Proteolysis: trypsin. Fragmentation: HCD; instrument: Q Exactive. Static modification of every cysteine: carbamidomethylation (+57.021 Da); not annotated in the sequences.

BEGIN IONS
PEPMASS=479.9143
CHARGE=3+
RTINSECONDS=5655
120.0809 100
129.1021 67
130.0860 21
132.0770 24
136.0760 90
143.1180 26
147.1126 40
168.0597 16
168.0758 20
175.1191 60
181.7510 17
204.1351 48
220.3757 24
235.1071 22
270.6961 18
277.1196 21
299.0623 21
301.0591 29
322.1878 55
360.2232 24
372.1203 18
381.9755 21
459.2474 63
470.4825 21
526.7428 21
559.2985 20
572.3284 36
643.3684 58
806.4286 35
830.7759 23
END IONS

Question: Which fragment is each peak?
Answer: 175.1191 -> y1+, 322.1878 -> y2+, 459.2474 -> y3+, 572.3284 -> y4+, 643.3684 -> y5+, 806.4286 -> y6+, 235.1071 -> internal-YA, 277.1196 -> internal-EF, 120.0809 -> Imm-F, 136.0760 -> Imm-Y

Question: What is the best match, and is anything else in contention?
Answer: NQLEFYALHFR, 99%